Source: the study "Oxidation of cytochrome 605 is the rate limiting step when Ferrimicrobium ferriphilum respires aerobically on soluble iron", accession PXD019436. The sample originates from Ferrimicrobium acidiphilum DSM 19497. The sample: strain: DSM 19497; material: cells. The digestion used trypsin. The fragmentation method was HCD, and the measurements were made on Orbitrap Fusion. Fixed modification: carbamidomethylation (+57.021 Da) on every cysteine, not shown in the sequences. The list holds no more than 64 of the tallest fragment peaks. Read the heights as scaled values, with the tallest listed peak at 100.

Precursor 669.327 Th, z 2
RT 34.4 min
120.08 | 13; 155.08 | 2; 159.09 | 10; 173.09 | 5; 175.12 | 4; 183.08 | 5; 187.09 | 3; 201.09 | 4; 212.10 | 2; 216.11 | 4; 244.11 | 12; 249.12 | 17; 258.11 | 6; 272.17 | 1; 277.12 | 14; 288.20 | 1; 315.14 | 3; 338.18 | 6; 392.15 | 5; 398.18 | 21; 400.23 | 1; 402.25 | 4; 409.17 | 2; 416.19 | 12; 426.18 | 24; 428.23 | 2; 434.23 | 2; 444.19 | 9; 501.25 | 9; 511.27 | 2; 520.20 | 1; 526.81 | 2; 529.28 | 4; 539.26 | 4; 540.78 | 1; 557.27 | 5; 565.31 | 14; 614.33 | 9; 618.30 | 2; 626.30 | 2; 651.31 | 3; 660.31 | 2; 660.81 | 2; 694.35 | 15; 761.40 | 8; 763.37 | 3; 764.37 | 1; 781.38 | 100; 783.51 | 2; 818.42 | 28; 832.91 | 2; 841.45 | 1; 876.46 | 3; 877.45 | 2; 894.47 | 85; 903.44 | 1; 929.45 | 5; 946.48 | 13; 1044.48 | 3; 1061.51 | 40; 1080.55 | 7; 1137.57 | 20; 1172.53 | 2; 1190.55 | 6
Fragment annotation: 175.12 = y(1) +R; 288.20 = y(2) +I; 402.25 = y(3) +N; 565.31 = y(4) +Y; 694.35 = y(5) +E; 781.38 = y(6) +S; 894.47 = y(7) +L; 1080.55 = y(8) +W; 540.78 = y(8)++; 1137.57 = y(9) +G; 201.09 = b(2) +EA; 258.11 = b(3) +G; 444.19 = b(4) +W; 557.27 = b(5) +L; 763.37 = y(6)-H2O; 876.46 = y(7)-H2O; 877.45 = y(7)-NH3; 183.08 = b(2)-H2O; 426.18 = b(4)-H2O; 539.26 = b(5)-H2O; 626.30 = b(6)-H2O; 173.09 = a(2); 416.19 = a(4); 529.28 = a(5); 660.81 = precursor-NH3++; 216.11 = internal-GW-CO; 244.11 = internal-GW; 315.14 = internal-AGW; 428.23 = internal-AGWL; 159.09 = Imm-W
Best candidate: EAGWLSEYNIR, probability 99%
Molecular formula: C60H88N16O19
Calculated monoisotopic mass: 1336.6412 Da
Bond coverage: 9 of 10
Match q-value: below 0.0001
From protein: ATP-binding protein (FEAC_07720, A0A0D8FVM5)
Protein positions: 206-216
Organism: Ferrimicrobium acidiphilum
Residues whose order the peaks leave open: E1-A2